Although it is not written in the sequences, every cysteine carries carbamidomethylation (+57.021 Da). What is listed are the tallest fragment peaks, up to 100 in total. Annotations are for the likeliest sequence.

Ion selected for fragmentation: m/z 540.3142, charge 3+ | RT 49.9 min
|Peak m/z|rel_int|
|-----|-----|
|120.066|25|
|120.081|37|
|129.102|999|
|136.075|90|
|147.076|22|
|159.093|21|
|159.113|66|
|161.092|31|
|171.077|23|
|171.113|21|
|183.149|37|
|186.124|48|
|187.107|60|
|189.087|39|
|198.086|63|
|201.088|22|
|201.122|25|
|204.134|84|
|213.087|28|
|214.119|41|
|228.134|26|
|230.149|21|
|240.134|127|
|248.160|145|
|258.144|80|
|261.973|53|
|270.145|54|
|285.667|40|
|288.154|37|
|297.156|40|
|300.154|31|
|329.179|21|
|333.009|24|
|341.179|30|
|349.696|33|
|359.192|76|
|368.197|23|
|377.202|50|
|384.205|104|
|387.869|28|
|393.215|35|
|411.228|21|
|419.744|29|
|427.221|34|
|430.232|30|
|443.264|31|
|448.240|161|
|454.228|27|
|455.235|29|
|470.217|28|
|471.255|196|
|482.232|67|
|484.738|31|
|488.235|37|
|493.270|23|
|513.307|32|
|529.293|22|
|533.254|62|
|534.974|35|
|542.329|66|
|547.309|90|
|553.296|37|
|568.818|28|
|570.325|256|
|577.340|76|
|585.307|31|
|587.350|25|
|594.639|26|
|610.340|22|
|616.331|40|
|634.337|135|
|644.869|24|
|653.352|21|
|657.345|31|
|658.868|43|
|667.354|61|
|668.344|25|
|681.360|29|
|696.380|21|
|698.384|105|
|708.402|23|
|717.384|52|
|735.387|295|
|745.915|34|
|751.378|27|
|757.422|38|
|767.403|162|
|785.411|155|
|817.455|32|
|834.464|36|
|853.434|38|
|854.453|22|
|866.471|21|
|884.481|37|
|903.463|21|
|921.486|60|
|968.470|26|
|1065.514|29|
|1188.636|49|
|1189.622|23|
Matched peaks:
* 136.075 = immonium Y
* 186.124 = y_2-H2O
* 187.107 = y_2-NH3
* 204.134 = y_2
* 329.179 = b_6++
* 513.307 = b_9++
* 568.818 = b_10-NH3++
* 577.340 = b_10++
* 657.345 = b_6
* 658.868 = b_11++
* 696.380 = y_12++
* 708.402 = b_12++
* 745.915 = y_13++
Rank 1: KVNVSERLVQYVKG
Posterior probability: 90%
Alternative assignments: none in contention
Formula: C72H123N21O21
Theoretical neutral mass: 1617.9202 Da
Mass error: +0.3 ppm
Bonds covered: 7 of 13
Protein: Amine oxidase [flavin-containing] A (MAOA, P21397)
Protein's organism: Homo sapiens
Probably co-isolated: KENVVQSVTSVAEKT, charge 3, m/z 540.29; its peaks: y_1 120.066, y_2 248.160, b_2 258.144, y_3 377.202, y_4 448.240, b_4 471.255, y_5 547.309, b_5 570.325, y_6 634.337, b_6 698.384, y_7 735.387, b_7 785.411, b_8 884.481, y_9 921.486

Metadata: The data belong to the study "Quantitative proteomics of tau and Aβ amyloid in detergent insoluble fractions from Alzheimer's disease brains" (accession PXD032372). Sample: Homo sapiens. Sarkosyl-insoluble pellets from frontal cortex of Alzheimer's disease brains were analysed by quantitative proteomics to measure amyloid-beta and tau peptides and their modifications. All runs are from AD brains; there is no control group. Recorded for this sample: material: frontal cortex; clinical group: Alzheimer's disease. Protein digestion was performed with Lys-N. Mass spectrometer Orbitrap Eclipse, fragmentation HCD.